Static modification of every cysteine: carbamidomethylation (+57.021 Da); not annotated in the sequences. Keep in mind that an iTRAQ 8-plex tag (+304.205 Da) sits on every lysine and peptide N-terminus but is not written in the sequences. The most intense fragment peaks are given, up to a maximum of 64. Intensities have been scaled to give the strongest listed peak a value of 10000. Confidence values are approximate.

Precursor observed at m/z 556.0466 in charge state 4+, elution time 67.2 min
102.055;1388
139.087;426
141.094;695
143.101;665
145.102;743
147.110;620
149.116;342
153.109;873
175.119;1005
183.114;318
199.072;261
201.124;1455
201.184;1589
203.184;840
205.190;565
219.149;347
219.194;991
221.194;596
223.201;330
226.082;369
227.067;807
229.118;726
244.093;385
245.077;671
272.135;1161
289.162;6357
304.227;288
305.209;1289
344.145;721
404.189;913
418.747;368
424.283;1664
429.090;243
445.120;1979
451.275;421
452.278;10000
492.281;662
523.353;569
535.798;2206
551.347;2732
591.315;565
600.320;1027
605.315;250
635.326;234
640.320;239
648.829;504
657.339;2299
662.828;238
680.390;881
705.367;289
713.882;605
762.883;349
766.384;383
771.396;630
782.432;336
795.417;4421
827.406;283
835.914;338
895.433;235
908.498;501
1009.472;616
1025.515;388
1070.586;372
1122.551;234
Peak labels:
ion	m/z
y1	175.119
y2	289.162
y3	404.189
y4^2	418.747
y5^2	492.281
y6	1070.586
y6^2	535.798
y7^2	600.320
y8^2	657.339
y9^2	713.882
y10^2	771.396
y11^2	835.914
b1	452.278
b2	551.347
b3	680.390
b4	795.417
b5	908.498
y2-NH3	272.135
y7-H2O^2	591.315
y8-NH3^2	648.829
y9-NH3^2	705.367
y10-NH3^2	762.883
y11-NH3^2	827.406
a1	424.283
a2	523.353
int. VE-CO	201.124
int. NE-H2O	226.082
int. ED-H2O	227.067
int. VE	229.118
int. NE	244.093
int. ED	245.077
int. VED	344.145
int. SFKD	782.432
imm E	102.055
tag ion	305.209
Best hit: FVEDLNESFKDNR
Conf.: 99%
Alternatives: -
Precursor mass error: -2.8 ppm | Share of listed intensity explained: 75% | Cleavages seen: 12 of 12 | Precursor neutral mass: 2220.157 Da | Termini: one end was not made by the enzyme | Stretches of unproven order: none

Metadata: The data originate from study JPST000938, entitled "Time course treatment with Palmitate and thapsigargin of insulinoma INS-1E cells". The sample material stems from Rattus rattus. The sample: material: INS-1E insulinoma cells; strain: INS-1E. The enzyme used for digestion was trypsin. Instrument: LTQ Orbitrap Velos, HCD.